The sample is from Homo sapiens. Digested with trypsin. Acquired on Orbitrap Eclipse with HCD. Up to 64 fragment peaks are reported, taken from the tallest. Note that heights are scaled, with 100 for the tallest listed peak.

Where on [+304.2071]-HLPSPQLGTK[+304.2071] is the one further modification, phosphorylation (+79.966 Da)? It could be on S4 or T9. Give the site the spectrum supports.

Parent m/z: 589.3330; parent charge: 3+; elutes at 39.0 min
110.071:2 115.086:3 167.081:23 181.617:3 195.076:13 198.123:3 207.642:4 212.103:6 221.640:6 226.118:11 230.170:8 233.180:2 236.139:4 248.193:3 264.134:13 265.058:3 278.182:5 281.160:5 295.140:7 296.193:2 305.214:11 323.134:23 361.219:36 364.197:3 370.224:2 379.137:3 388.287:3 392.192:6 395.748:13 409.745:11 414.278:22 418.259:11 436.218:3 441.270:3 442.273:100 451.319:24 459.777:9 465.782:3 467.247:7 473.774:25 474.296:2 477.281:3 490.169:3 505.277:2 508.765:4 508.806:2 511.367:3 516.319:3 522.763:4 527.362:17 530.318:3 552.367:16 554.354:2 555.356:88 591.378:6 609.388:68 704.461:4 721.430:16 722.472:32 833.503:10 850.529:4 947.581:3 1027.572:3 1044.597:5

The assignment to S4 agrees with y2 at 552.367, y3 at 609.388 and y4 at 722.472, while the assignment to T9 does not. The site is S4, and the peptide is written [+304.2071]-HLPS[+79.9663]PQLGTK[+304.2071].

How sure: near certain, 99%
Marked peaks: imm(H) (110.07), internal PQ-CO (198.12), b1^2 (221.64), internal PQ (226.12), internal PS[+79.9663] (265.06), b2^2 (278.18), y3-H2O^2 (296.19), intact tag (305.21), b4-H3PO4^2 (361.22), b5-H3PO4^2 (409.75), a1 (414.28), b1 (442.27), y1 (451.32), y6-NH3^2 (465.78), b6-H3PO4^2 (473.77), y6^2 (474.30), internal PS[+79.9663]PQ (490.17), y7-H3PO4^2 (508.81), b6^2 (522.76), a2 (527.36), b7-H3PO4^2 (530.32), y2 (552.37), b2 (555.36), y3-H2O (591.38), y3 (609.39), y4-H2O (704.46), b4-H3PO4 (721.43), y4 (722.47), y5-NH3 (833.50), y5 (850.53), y6 (947.58)